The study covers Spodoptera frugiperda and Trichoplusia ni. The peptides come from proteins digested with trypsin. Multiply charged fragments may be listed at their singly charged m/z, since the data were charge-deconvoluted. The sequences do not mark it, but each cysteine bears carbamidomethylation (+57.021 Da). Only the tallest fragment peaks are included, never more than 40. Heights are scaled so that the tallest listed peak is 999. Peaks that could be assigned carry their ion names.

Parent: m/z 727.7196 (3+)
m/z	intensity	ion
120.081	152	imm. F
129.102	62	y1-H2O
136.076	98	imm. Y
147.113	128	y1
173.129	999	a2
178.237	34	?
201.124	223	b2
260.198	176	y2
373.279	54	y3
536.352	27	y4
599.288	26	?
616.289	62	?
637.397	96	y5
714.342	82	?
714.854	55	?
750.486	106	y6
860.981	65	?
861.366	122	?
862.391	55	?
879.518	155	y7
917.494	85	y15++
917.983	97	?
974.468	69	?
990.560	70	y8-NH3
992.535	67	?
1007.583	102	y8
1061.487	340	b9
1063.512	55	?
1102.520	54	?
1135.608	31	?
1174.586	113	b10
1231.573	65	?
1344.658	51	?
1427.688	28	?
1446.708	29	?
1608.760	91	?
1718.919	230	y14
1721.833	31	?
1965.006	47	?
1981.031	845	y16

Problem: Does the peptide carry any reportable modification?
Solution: No.

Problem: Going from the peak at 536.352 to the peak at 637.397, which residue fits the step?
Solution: Gap: 101.045 | Match: threonine (T) | Residue mass: 101.048

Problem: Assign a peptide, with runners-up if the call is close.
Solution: SLFDDRPTEIQELTYIIK
ID confidence: 0.99

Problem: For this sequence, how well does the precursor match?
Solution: The m/z calculates to 727.7194, so the error is +0.2 ppm.

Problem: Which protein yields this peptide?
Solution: SFRICE_011283 (LOC118281592, A0A2H1VE62, Spodoptera frugiperda), residues 146 to 163; number of other genes with the same peptide: 1.